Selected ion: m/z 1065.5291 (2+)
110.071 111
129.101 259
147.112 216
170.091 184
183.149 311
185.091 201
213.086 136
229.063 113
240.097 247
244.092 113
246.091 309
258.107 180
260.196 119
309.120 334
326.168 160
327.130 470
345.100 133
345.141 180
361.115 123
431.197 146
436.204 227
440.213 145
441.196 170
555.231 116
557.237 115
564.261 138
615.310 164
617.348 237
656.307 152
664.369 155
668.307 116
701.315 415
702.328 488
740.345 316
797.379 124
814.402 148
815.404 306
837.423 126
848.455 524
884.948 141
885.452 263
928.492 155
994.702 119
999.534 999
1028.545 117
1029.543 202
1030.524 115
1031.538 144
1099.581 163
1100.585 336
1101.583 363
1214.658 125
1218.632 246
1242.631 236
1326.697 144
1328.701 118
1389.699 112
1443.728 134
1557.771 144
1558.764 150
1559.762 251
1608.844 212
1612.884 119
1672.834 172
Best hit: EQSLPSVM(ox)GSVPEGVLEDIK, high, 90%
PTMs: oxidation on M8 | Calculated mass: 2129.0562 Da | Intensity explained: 37% | Observed mass: 2129.044 Da | Order not fixed by the main ion series: E1-Q2, P5-V7, M8-V11, P12-V15, L16-D18
Interpreted peaks: y9 (999.534) | b3-H2O (327.130) | y8-NH3 (885.452) | y1-H2O (129.101) | y15-NH3 isotope (1559.762) | b2-H2O (240.097) | y5 (617.348) | y1 (147.112) | y16-CH4SO (1608.844) | b2 (258.107) | b3 (345.141) | y16 (1672.834) | b4-NH3 (441.196) | int. VPE (326.168) | y15-NH3 (1558.764) | int. PSVM(ox) (431.197) | b4-H2O (440.213) | y15-H2O (1557.771) | y17-NH3^2+ (884.948) | y2 (260.196) | y13 (1389.699)

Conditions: The digest was prepared with trypsin. Spectra were acquired by HCD fragmentation; the instrument was Orbitrap Fusion Lumos.